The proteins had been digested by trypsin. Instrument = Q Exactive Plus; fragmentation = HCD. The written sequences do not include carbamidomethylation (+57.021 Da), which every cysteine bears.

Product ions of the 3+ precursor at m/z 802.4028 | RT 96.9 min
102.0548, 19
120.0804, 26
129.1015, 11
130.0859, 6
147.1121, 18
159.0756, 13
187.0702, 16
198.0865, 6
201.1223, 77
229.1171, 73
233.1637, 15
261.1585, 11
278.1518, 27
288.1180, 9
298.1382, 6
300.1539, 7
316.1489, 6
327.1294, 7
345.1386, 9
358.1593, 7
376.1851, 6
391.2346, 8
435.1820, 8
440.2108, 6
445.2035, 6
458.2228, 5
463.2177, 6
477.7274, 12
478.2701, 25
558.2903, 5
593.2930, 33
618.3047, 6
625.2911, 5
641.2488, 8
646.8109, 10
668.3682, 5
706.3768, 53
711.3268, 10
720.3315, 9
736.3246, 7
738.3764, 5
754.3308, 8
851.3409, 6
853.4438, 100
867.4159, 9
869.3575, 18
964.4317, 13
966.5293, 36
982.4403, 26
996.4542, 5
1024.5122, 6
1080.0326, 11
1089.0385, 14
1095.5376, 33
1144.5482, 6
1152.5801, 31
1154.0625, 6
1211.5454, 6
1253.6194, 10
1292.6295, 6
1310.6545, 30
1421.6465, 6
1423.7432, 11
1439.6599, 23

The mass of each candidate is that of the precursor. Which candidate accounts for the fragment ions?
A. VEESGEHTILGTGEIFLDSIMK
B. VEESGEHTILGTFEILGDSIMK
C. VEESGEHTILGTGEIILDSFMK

Select A (VEESGEHTILGTGEIFLDSIMK). Looking at matched b and y ions, we get 21 for A, 17 for B and 18 for C.

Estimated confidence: confident
Peak assignments: y1 +K = 147.11, y2 +M = 278.15, y3 +I = 391.23, y4 +S = 478.27, y5 +D = 593.29, y6 +L = 706.38, y7 +F = 853.44, y8 +I = 966.53, y10 +GE = 1152.58, y12 +GT = 1310.65, y13 +L = 1423.74, y19^2 = 1024.51, y20^2 +E = 1089.04, b2 +VE = 229.12, b3 +E = 358.16, b8 = 869.36, b8^2 = 435.18, b9 +I = 982.44, b10 +L = 1095.54, b14 = 1439.66, b14^2 = 720.33, y1-H2O = 129.10, y1-NH3 = 130.09, y20-H2O^2 = 1080.03, y21-H2O^2 = 1144.55, b8-H2O = 851.34, b9-H2O = 964.43, b13-H2O^2 = 646.81, b14-H2O = 1421.65, b14-H2O^2 = 711.33, a2 = 201.12, int. GT = 159.08, int. GE = 187.07, int. IF-CO = 233.16, int. IF = 261.16, int. TGE = 288.12, int. LDS-H2O = 298.14, int. GEI = 300.15, int. LDS = 316.15, int. GTGE = 345.14, int. FLD = 376.19, int. FLDS = 463.22, imm. E = 102.05, imm. F = 120.08